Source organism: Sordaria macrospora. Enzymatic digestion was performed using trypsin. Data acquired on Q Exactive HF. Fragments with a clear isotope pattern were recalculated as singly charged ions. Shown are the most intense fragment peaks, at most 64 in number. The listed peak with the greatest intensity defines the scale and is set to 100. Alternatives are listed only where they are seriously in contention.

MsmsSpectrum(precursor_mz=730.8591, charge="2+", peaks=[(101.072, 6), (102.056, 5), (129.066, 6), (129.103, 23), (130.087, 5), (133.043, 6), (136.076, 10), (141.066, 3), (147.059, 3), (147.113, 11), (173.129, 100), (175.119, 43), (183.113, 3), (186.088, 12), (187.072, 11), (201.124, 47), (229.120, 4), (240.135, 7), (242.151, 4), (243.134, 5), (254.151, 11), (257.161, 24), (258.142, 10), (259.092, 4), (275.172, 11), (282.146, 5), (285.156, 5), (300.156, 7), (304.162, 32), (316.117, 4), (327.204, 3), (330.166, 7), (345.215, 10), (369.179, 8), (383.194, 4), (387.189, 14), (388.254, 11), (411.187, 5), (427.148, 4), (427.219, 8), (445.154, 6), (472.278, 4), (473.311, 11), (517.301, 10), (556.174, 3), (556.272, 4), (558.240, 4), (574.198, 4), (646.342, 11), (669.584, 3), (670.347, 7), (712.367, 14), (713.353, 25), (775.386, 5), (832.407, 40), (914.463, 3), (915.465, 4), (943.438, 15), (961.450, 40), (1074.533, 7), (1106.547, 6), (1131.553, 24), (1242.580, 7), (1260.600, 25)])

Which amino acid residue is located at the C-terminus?
It is lysine (K).

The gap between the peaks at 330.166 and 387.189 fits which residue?
Difference 57.023, in line with glycine (G) (residue mass 57.021).

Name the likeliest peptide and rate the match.
TVEGIEGEEEIQK [0.99]

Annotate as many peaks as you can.
a(2) = 173.13, b(2) = 201.12, y(7) = 832.41, y(8) = 961.45, y(11) = 1260.60, y(10) = 1131.55, y(2)-H2O = 257.16, y(1)-H2O = 129.10, y(8)-H2O = 943.44, b(4) = 387.19, y(3) = 388.25, y(1) = 147.11, y(2) = 275.17, internal-EG = 187.07, y(5) = 646.34, y(4) = 517.30, b(4)-H2O = 369.18, y(11)-H2O = 1242.58, y(9) = 1074.53, internal-EGI = 300.16, b(3) = 330.17, imm. Q = 101.07, internal-EGEE = 445.15, internal-IE = 243.13, internal-EGI-H2O = 282.15, y(6) = 775.39, imm. E = 102.06, y(1)-NH3 = 130.09, internal-EE = 259.09, internal-EGE = 316.12, internal-VE = 229.12, internal-IQ = 242.15, b(2)-H2O = 183.11